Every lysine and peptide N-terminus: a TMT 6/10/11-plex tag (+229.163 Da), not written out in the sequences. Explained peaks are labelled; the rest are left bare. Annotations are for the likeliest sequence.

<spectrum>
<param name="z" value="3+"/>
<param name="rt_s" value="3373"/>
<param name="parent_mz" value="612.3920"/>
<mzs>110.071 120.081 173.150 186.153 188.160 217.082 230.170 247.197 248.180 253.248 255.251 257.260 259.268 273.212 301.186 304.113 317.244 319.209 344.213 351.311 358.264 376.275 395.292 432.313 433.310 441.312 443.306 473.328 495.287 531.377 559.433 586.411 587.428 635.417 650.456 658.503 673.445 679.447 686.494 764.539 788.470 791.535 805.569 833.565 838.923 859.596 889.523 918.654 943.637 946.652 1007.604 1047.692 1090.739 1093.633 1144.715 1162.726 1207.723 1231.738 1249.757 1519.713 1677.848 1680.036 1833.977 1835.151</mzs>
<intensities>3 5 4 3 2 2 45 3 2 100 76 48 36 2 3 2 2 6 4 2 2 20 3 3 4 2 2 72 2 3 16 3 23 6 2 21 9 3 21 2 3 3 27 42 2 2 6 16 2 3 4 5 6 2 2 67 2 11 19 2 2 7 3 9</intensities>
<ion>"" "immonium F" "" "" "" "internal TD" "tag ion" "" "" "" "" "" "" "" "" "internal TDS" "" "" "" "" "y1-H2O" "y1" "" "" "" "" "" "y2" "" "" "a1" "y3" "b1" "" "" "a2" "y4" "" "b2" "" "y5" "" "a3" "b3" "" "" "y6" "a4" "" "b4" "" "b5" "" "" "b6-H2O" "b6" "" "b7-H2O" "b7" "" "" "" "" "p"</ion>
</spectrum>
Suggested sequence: KVFITDSLPK
Estimated probability: 99%
Also possible: -
Mass error: +0.3 ppm
Share of listed intensity explained: 55%
Backbone bonds with an ion: 9 of 9
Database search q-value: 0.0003
From protein: Oxalate--CoA ligase (KIW84_012863, A0A9D5GWX9)
Residues: 493-502
Observed mass: 1834.154 Da
Residues whose order the peaks leave open: none

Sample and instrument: Species sampled: Lathyrus oleraceus subsp. oleraceus. Conditions of this sample: material: seed protein isolate. enzyme=trypsin. Instrument of acquisition: Q Exactive.